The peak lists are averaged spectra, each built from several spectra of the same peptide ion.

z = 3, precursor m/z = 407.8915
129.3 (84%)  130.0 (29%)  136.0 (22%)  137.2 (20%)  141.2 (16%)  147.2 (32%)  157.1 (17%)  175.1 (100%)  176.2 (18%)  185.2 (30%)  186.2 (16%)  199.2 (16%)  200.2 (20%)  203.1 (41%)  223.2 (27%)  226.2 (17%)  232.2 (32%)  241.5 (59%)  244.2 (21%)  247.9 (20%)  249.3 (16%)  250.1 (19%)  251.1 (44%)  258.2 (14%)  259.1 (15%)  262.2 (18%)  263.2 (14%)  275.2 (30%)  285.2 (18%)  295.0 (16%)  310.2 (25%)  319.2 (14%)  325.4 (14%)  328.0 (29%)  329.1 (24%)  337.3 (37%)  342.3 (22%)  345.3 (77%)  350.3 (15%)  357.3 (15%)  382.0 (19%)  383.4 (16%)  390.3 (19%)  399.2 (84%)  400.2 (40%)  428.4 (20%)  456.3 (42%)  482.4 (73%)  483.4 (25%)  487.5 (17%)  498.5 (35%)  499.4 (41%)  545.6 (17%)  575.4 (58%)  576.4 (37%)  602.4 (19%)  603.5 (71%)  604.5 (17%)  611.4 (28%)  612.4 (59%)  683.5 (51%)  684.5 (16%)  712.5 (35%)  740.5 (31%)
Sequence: REAVFHHLGR
Chance of being right: 0.99
Mods: none; Theoretical neutral mass: 1220.6527 Da; Intensity explained: 23%; Backbone bonds with an ion: 7 of 9; Residues the ladder does not order: R1-A3
Explained peaks:
129.3 (84%)[?]  130.0 (29%)[?]  136.0 (22%)[?]  137.2 (20%)[?]  141.2 (16%)[?]  147.2 (32%)[?]  157.1 (17%)[y1-H2O]  175.1 (100%)[y1]  176.2 (18%)[?]  185.2 (30%)[?]  186.2 (16%)[?]  199.2 (16%)[?]  200.2 (20%)[?]  203.1 (41%)[?]  223.2 (27%)[?]  226.2 (17%)[?]  232.2 (32%)[y2]  241.5 (59%)[?]  244.2 (21%)[?]  247.9 (20%)[?]  249.3 (16%)[?]  250.1 (19%)[?]  251.1 (44%)[?]  258.2 (14%)[a2]  259.1 (15%)[?]  262.2 (18%)[?]  263.2 (14%)[?]  275.2 (30%)[?]  285.2 (18%)[?]  295.0 (16%)[?]  310.2 (25%)[y5^2]  319.2 (14%)[?]  325.4 (14%)[?]  328.0 (29%)[?]  329.1 (24%)[?]  337.3 (37%)[?]  342.3 (22%)[?]  345.3 (77%)[y3]  350.3 (15%)[?]  357.3 (15%)[b3]  382.0 (19%)[?]  383.4 (16%)[?]  390.3 (19%)[?]  399.2 (84%)[?]  400.2 (40%)[?]  428.4 (20%)[?]  456.3 (42%)[b4]  482.4 (73%)[y4]  483.4 (25%)[y4 13C]  487.5 (17%)[?]  498.5 (35%)[?]  499.4 (41%)[?]  545.6 (17%)[?]  575.4 (58%)[?]  576.4 (37%)[?]  602.4 (19%)[?]  603.5 (71%)[?]  604.5 (17%)[?]  611.4 (28%)[?]  612.4 (59%)[?]  683.5 (51%)[?]  684.5 (16%)[?]  712.5 (35%)[?]  740.5 (31%)[b6]

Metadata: Sample: Zea mays. Acquired with HCD fragmentation. Fragments were measured at unit resolution, so match them within 0.5 m/z.